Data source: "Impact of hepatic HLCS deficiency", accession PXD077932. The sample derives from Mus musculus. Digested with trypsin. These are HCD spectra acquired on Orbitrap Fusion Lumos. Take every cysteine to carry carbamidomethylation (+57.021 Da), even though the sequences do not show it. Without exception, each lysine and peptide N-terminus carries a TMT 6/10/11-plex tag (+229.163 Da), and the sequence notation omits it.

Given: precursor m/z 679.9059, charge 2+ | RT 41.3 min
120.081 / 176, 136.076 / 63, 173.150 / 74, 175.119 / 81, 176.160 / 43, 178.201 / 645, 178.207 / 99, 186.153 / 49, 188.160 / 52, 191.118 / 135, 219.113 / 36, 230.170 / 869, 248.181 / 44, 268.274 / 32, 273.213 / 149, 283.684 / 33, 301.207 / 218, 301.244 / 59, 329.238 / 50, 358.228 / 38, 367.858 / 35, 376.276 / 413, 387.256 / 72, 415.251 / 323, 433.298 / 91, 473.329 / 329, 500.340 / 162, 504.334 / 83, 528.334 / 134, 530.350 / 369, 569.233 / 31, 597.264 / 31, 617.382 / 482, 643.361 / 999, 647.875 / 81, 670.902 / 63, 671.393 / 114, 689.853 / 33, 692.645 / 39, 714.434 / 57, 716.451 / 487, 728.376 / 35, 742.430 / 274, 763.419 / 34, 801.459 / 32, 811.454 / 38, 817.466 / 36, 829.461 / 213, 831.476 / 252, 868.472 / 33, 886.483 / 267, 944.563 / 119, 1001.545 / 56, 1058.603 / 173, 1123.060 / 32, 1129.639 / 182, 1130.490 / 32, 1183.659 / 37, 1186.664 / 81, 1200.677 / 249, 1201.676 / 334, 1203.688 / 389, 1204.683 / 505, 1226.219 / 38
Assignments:
ion	m/z
intact tag	230.170
a1	273.213
b1	301.207
y1	376.276
a2	387.256
b2	415.251
y2	473.329
a3	500.340
b3	528.334
y3	530.350
y4	617.382
b4	643.361
p-H2O(2+)	670.902
p-NH3(2+)	671.393
a5	714.434
y5	716.451
b5	742.430
b6-H2O	811.454
b6	829.461
y6	831.476
b7-H2O	868.472
b7	886.483
y7	944.563
y8	1058.603
Proposed peptides:
* ANIDVSGPK [high]
Molecular formula: C54[13C]8H105N13[15N]2O18
Monoisotopic mass: 1357.7971 Da
Intensity explained: 61%
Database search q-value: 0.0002
Source protein: AHNAK nucleoprotein (Ahnak, E9Q616)
Residues whose order the peaks leave open: none